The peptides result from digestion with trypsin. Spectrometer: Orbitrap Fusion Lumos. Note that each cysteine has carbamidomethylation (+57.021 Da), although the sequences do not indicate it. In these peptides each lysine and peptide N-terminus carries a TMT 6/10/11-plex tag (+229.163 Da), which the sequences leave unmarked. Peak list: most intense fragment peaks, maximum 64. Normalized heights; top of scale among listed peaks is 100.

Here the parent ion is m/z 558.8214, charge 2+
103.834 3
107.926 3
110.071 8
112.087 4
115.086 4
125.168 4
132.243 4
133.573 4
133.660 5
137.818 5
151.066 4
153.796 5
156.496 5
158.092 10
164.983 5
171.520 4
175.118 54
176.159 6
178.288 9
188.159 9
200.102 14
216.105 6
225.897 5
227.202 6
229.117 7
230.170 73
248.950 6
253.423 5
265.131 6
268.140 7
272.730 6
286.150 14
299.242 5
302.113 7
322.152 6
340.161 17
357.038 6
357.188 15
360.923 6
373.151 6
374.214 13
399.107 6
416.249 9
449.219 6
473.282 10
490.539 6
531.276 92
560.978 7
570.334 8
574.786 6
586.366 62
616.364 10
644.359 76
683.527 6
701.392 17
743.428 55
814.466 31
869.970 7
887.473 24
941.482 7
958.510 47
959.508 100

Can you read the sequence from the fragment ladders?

The precursor's neutral mass is 1115.628 Da, given m/z 558.8214 and charge 2+.

Series: y; read from: C-terminus; start: water plus a proton (19.018):
y1 175.118: +156.100 = R
y3 374.214: +199.096 = maybe A + Q; order not shown
y4 473.282: +99.068 = V
y5 586.366: +113.084 = L/I
y6 701.392: +115.026 = D
Remaining mass between the last y ion and MH+: 415.24 = W with the terminal +229.16

b ladder as read from the N-terminus, with a proton (1.007) as the base:
b1 416.249: +415.242 = W with the terminal +229.16
b2 531.276: +115.027 = D
b3 644.359: +113.083 = L/I
b4 743.428: +99.069 = V
b5 814.466: +71.038 = A
What is left from the last b ion to MH+ less water: 284.16 = maybe Q + R; order not shown

Given the precursor mass, the b ion at 814.466 and the y ion at 175.118 break bonds that are 128.06 apart: Q

WDIVAQR matches; calculated mass 1115.629 Da. The steps do not tell L from I, so the letters chosen there are not shown by the ladders.

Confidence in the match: confident, 99%
Peak annotations: 112.087 = imm R-NH3; 158.092 = y1-NH3; 175.118 = y1; 200.102 = internal AQ; 229.117 = internal DI; 230.170 = whole tag; 286.150 = y2-NH3; 357.188 = y3-NH3; 374.214 = y3; 416.249 = b1; 473.282 = y4; 531.276 = b2; 586.366 = y5; 616.364 = a3; 644.359 = b3; 701.392 = y6; 743.428 = b4; 814.466 = b5